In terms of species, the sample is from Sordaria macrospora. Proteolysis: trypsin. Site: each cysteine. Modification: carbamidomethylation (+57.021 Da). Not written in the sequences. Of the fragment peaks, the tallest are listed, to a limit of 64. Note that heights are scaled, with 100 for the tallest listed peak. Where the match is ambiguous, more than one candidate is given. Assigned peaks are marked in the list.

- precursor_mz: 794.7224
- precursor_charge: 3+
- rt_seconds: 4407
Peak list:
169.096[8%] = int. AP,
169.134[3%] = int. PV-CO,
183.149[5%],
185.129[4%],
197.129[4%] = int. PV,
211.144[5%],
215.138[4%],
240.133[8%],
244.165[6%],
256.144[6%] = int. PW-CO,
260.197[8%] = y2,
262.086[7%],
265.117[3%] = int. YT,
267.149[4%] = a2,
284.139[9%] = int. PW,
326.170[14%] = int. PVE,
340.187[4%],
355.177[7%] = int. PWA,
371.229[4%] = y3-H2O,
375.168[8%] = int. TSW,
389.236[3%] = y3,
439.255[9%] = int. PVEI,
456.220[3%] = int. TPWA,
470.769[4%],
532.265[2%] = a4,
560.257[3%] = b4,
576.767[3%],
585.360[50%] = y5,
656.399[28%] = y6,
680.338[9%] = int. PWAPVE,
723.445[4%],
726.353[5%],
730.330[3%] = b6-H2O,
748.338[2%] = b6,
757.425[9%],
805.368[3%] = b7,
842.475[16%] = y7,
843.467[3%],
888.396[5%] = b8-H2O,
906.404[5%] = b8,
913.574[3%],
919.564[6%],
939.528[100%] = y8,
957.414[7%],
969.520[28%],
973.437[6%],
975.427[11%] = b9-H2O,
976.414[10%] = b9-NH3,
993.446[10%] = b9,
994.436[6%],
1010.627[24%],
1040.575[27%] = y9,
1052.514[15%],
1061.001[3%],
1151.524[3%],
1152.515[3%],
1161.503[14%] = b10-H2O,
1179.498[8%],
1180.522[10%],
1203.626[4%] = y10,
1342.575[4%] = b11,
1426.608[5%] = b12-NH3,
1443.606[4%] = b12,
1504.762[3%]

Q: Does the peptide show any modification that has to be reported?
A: No, none to report.

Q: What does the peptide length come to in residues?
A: A total of 20 residues.

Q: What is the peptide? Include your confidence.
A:
1. FFQHSTGTSWYTPWAPVEIK (99%)

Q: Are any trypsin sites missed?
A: Missed cleavages: none.

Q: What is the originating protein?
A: Beta-hexosaminidase (SMACR_04610, A0A8S9A4X4), residues 170 to 189.

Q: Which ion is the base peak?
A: m/z: 939.528 | Ion: y8 | Description: the last 8 residues (PWAPVEIK), charge 1+

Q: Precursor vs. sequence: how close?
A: Since the calculated m/z is 794.7233, the error works out to -1.1 ppm.